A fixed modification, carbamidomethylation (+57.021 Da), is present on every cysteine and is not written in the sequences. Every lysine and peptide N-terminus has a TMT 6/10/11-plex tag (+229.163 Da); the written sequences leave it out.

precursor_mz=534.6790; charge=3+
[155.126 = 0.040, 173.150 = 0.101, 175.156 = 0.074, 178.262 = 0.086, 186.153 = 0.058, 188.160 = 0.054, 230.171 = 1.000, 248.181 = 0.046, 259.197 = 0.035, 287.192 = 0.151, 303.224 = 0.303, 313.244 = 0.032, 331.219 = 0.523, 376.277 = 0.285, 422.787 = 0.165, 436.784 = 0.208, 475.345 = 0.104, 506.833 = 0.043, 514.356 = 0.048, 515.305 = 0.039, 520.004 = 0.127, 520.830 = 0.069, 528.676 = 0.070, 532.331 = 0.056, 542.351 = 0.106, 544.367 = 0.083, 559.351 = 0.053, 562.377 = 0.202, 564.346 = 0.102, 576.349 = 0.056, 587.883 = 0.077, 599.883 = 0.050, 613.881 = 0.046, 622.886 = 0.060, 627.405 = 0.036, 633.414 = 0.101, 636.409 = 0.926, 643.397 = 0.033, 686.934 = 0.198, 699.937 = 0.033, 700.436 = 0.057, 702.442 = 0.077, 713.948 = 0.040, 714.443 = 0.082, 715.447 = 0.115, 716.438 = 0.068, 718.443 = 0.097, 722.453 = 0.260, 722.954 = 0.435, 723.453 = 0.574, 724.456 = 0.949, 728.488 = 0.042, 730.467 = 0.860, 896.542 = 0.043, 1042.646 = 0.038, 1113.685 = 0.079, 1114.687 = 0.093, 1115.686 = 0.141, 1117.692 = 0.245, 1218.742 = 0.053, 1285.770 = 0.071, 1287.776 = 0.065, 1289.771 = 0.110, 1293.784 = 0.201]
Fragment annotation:
intact tag	230.17
y8²⁺	636.41
y5	730.47
b1	331.22
a1	303.22
y1	376.28
b4²⁺	436.78
y3	562.38
int. PSK	542.35
y2	475.35
b7²⁺	564.35
y4	633.41
y6²⁺	544.37
y7²⁺	587.88
precursor-H2O³⁺	528.68
b6²⁺	520.83
b8²⁺	613.88
b3	515.31
y8-H2O²⁺	627.41
ID: TPSKPASVK (99%)
Calculated mass: 1601.0121 Da | Precursor error: +1.9 ppm | Explained intensity: 48% | Stretches of unproven order: none

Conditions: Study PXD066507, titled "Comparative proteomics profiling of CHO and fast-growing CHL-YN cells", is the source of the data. The sample was prepared from Cricetulus griseus. Conditions of this sample: tmt channels: CHO-K1-IgG cells, CHL-YN-IgG cells, lung tissue (triplicates); fraction: 24. Digestion protease: trypsin. Instrument = Orbitrap Fusion Lumos; fragmentation = HCD.